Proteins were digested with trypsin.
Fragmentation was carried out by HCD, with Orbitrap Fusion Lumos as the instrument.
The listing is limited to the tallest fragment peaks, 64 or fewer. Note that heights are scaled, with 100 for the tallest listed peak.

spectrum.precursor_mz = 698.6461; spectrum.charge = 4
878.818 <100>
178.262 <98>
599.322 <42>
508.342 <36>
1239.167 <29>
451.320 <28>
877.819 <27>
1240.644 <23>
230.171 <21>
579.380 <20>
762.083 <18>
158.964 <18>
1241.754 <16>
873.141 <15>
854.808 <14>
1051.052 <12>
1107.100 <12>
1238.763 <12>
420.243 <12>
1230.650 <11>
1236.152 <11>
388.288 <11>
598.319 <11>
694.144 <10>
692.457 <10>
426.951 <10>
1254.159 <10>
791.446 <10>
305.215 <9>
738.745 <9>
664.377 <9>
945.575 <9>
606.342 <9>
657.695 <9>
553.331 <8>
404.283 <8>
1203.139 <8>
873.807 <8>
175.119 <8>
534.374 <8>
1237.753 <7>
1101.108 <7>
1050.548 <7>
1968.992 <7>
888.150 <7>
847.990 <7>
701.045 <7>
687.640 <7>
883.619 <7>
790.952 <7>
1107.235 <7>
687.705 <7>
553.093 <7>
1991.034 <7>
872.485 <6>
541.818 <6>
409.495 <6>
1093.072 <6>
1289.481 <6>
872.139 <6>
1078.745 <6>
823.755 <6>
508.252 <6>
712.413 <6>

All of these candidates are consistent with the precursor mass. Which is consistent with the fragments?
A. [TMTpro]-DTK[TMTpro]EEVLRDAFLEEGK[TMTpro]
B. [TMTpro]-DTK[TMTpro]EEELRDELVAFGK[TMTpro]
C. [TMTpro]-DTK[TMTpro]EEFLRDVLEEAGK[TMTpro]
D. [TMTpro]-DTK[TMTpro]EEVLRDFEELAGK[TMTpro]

Choose D, [TMTpro]-DTK[TMTpro]EEVLRDFEELAGK[TMTpro].

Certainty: 99%
What each peak is: 305.215 is tag ion; 420.243 is b1; 451.320 is y1; 508.342 is y2; 541.818 is b4²⁺; 579.380 is y3; 598.319 is y8-NH3²⁺; 606.342 is b5²⁺; 657.695 is b11³⁺; 692.457 is y4; 694.144 is precursor-H2O⁴⁺; 712.413 is b7²⁺; 762.083 is b14³⁺; 790.952 is y11²⁺; 791.446 is y15³⁺; 847.990 is b9²⁺; 1050.548 is b12²⁺; 1051.052 is b12²⁺+i; 1107.100 is b13²⁺